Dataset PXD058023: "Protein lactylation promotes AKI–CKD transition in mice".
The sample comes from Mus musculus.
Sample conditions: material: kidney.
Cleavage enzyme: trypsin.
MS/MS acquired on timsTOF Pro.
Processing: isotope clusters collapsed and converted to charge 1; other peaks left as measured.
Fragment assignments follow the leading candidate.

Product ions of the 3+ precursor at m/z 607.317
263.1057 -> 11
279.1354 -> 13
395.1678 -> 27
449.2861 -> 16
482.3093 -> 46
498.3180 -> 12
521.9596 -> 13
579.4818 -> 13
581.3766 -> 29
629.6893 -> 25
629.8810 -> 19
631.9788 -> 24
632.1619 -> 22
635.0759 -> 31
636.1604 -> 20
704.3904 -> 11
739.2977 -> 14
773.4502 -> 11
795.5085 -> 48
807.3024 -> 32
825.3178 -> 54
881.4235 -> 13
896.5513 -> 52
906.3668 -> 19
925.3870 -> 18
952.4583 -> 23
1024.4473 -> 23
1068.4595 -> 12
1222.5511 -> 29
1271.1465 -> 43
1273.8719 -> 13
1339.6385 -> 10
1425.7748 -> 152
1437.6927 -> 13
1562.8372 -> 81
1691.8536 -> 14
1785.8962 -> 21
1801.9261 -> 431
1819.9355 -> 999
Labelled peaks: 482.31 = y_4, 581.38 = y_5, 795.51 = y_6, 896.55 = y_7, 498.32 = y_8^2, 1425.77 = y_12, 1562.84 = y_13, 395.17 = b_3, 825.32 = b_7, 1437.69 = b_12, 704.39 = y_12-H2O^2, 807.30 = b_7-H2O, 1222.55 = b_10-NH3, 1819.94 = parent
Top candidate: EQHPDMSVTK(hib)VVVHK
Reliability: 90%
Chemical formula: C79H130N22O25S; Calculated monoisotopic mass: 1818.9298 Da; Matched intensity: 65%; Bond coverage: 8 of 14; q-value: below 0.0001; Species: Mus musculus